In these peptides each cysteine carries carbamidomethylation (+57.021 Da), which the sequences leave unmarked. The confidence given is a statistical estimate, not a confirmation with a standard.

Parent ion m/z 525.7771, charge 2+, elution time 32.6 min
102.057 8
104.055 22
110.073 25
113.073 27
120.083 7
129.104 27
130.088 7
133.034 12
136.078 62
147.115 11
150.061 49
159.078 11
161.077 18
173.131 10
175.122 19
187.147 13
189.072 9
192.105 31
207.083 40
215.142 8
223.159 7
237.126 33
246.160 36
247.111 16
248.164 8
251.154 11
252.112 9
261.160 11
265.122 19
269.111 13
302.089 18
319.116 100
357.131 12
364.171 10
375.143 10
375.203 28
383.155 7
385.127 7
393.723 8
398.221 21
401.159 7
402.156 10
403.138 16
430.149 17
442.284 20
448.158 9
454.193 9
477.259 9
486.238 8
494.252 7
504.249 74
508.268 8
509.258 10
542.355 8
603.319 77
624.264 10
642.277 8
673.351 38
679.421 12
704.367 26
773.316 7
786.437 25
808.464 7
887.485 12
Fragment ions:
immonium H 110.073
immonium F 120.083
y1-H2O 129.104
y1-NH3 130.088
immonium Y 136.078
y1 147.115
a2 237.126
b2-H2O 247.111
y2 261.160
b2 265.122
y6 2+ 393.723
y3 398.221
y4-H2O 508.268
y4-NH3 509.258
y5 673.351
y6 786.437
y7 887.485
Top candidate: YTIFQHNK
Probability correct: 90%
Close rivals: none close
Modifications: none
Chemical formula: C49H71N13O13
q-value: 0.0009

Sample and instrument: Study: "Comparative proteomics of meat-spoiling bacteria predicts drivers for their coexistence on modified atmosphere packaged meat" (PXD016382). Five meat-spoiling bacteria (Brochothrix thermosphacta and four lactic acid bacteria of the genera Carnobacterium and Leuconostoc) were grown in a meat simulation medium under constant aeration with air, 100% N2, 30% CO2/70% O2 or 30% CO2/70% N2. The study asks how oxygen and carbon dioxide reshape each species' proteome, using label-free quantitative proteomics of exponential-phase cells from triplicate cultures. The sample: material: bacterial cells; medium: meat simulation medium; time: exponential growth phase. Enzyme: trypsin. The instrument was Q Exactive HF-X, and the fragmentation method was HCD.